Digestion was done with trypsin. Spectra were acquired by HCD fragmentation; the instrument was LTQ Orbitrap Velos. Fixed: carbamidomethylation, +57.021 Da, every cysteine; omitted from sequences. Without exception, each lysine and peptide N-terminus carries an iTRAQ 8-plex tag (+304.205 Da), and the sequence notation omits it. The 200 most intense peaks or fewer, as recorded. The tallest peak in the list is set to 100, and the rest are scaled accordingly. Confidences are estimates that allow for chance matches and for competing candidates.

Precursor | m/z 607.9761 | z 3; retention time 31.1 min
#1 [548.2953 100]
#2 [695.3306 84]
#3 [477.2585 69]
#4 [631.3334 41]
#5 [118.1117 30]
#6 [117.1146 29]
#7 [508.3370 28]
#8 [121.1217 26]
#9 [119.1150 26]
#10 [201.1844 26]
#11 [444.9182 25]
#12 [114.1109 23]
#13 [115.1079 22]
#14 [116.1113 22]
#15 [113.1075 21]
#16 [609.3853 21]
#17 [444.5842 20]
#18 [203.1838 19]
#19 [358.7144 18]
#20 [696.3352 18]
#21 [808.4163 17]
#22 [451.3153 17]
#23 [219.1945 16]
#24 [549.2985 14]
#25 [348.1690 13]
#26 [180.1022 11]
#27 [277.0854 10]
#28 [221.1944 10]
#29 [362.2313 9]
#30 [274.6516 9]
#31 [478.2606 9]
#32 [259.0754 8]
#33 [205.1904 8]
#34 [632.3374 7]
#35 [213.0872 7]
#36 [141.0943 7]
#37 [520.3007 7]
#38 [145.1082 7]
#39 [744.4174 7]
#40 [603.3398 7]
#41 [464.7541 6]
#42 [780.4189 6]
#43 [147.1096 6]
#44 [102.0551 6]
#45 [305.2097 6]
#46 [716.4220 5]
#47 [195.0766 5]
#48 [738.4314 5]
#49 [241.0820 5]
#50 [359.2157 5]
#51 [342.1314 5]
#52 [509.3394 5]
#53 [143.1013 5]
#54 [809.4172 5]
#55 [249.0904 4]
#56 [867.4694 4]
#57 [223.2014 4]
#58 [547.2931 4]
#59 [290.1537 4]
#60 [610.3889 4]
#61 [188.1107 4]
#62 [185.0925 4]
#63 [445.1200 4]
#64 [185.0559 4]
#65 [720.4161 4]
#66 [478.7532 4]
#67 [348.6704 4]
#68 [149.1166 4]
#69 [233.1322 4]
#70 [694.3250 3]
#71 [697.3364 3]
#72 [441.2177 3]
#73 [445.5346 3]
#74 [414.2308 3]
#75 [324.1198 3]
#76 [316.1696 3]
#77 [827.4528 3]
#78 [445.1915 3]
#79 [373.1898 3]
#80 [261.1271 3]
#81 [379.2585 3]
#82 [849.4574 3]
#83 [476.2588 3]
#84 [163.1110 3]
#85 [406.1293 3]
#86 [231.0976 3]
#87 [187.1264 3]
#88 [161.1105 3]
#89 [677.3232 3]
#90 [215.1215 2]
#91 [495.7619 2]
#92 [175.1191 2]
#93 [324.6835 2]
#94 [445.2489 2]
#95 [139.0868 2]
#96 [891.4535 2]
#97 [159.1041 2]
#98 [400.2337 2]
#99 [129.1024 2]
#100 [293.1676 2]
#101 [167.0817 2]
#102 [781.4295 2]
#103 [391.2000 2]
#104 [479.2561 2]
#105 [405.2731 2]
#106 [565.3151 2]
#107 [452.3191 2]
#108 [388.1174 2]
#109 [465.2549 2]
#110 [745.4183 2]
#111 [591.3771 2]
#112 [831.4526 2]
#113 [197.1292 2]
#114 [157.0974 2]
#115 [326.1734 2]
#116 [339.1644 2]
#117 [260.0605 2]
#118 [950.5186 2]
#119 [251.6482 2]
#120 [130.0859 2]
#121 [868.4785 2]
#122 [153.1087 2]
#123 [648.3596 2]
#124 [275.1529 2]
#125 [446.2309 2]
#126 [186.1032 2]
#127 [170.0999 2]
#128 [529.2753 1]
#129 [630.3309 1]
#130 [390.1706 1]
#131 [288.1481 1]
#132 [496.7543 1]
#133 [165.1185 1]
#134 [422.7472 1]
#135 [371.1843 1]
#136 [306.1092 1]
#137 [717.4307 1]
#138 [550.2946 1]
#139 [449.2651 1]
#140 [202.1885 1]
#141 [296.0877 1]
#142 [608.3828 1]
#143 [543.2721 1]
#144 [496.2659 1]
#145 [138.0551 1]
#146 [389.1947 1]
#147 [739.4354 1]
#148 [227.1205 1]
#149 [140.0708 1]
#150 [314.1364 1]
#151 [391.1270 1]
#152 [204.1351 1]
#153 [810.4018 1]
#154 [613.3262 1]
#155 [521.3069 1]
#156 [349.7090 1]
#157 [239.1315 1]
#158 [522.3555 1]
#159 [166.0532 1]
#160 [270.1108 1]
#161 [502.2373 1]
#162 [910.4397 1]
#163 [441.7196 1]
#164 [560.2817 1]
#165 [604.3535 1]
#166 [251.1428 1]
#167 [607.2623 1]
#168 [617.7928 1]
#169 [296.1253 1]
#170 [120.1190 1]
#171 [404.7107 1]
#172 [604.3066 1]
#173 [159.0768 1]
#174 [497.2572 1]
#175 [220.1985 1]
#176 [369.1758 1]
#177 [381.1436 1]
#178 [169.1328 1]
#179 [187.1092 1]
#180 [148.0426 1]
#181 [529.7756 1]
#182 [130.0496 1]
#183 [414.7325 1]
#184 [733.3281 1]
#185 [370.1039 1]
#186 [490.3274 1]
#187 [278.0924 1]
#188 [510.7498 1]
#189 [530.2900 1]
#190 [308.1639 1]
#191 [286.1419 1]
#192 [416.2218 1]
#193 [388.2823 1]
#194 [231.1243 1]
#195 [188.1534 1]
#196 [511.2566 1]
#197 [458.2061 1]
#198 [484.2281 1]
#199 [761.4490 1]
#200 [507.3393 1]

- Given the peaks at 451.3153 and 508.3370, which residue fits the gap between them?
  The match is glycine (G): gap 57.0217, residue mass 57.0215.

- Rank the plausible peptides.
  GDAM[+15.9949]IM[+15.9949]EETGK (prob. 0.99)

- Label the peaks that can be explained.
  102.0551: Imm-E, 113.1075: tag reporter, 114.1109: tag reporter, 115.1079: tag reporter, 116.1113: tag reporter, 117.1146: tag reporter, 118.1117: tag reporter, 119.1150: tag reporter, 120.1190: tag reporter, 121.1217: tag reporter, 159.0768: TG internal, 213.0872: ET-H2O internal, 231.0976: ET internal, 233.1322: M[+15.9949]I-CO internal, 249.0904: M[+15.9949]E-CO internal, 259.0754: M[+15.9949]E-H2O internal, 261.1271: M[+15.9949]I internal, 277.0854: M[+15.9949]E internal, 278.0924: M[+15.9949]E internal M+1, 305.2097: cleaved tag, 362.2313: b(1), 388.1174: M[+15.9949]EE-H2O internal, 390.1706: IM[+15.9949]E internal, 406.1293: M[+15.9949]EE internal, 449.2651: a(2), 451.3153: y(1), 452.3191: y(1) M+1, 477.2585: b(2), 478.2606: b(2) M+1, 479.2561: b(2) M+2, 490.3274: y(2)-H2O, 508.3370: y(2), 509.3394: y(2) M+1, 520.3007: a(3), 521.3069: a(3) M+1, 530.2900: b(3)-H2O, 548.2953: b(3), 549.2985: b(3) M+1, 550.2946: b(3) M+2, 591.3771: y(3)-H2O, 631.3334: b(4)-CH4SO, 632.3374: b(4)-CH4SO M+1, 677.3232: b(4)-H2O, 695.3306: b(4), 696.3352: b(4) M+1, 697.3364: b(4) M+2, 720.4161: y(4)-H2O, 738.4314: y(4), 739.4354: y(4) M+1, 744.4174: b(5)-CH4SO, 745.4183: b(5)-CH4SO M+1, 780.4189: a(5), 781.4295: a(5) M+1, 808.4163: b(5), 809.4172: b(5) M+1, 849.4574: y(5)-H2O, 867.4694: y(5), 868.4785: y(5) M+1, 891.4535: b(6)-CH4SO